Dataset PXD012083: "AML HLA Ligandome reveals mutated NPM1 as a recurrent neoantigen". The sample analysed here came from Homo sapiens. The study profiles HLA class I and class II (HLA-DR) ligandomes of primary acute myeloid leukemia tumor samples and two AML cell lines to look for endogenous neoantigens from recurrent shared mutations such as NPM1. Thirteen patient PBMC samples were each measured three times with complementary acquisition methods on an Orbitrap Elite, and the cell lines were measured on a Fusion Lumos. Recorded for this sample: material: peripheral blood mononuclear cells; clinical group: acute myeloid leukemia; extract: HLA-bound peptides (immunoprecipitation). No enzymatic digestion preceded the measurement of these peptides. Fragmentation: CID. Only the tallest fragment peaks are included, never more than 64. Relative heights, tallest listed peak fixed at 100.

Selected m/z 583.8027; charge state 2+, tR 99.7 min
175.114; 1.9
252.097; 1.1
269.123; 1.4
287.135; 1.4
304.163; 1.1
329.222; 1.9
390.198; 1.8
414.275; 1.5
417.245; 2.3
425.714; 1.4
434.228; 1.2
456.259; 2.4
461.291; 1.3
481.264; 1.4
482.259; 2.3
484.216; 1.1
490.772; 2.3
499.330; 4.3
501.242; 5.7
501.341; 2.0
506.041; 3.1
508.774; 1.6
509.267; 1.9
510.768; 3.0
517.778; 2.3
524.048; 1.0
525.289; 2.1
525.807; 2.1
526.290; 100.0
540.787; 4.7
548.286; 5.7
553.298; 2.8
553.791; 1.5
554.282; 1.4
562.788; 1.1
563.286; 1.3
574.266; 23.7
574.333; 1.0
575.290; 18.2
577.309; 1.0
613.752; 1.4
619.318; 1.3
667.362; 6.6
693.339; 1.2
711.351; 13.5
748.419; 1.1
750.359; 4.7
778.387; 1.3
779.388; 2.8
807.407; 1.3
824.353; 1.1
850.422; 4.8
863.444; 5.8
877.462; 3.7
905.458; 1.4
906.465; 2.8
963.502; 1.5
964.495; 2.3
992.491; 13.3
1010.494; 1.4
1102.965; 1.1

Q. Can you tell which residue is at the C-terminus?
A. Arginine, R.

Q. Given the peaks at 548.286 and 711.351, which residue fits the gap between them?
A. The gap amounts to 163.065; the matching residue is tyrosine (Y) at residue mass 163.063.

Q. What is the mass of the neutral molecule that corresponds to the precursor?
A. First m/z − 1.00728, then × 2: 1165.591 Da.

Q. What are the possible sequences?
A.
1. DALRYMIER | 0.99

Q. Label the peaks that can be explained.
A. y2-17 = 287.135 | y2 = 304.163 | y3 = 417.245 | y6-17^2+ = 425.714 | y6^2+ = 434.228 | b4 = 456.259 | y7-17^2+ = 482.259 | y7^2+ = 490.772 | y8-17^2+ = 517.778 | y8^2+ = 526.290 | y4 = 548.286 | p-17^2+ = 575.290 | b5 = 619.318 | y5-18 = 693.339 | y5 = 711.351 | b6 = 750.359 | y6-17 = 850.422 | b7 = 863.444 | y7-17 = 963.502 | a8 = 964.495 | b8 = 992.491

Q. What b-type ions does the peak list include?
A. b4, b5, b6, b7 and b8.